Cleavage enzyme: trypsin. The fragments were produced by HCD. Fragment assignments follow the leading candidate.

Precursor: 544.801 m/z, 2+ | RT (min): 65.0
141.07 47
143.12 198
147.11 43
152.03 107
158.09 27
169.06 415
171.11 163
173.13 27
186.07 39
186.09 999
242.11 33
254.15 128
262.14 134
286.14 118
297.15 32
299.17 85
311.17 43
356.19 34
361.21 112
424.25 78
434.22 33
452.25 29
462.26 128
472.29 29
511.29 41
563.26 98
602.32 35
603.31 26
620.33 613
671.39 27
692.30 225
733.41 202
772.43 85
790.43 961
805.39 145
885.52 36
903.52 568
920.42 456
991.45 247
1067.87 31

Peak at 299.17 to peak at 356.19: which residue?
Taking the difference yields 57.02, in agreement with glycine (G), residue mass 57.02.

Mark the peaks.
- 186.09: b2
- 790.43: y8
- 620.33: y6
- 903.52: y9
- 169.06: b2-NH3
- 733.41: y7
- 262.14: y2
- 462.26: y4
- 361.21: y3
- 772.43: y8-H2O
- 299.17: b3
- 147.11: y1
- 602.32: y6-H2O
- 356.19: b4
- 158.09: a2

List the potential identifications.
GQLGIGTTVDK
How sure: very strong
Probably co-isolated: VADLEEQMR, 2+, precursor 545.77. Ions: b2 171.11, b3 286.14, y3 434.22, y4 563.26, y5 692.30, y6 805.39, y7 920.42, y8 991.45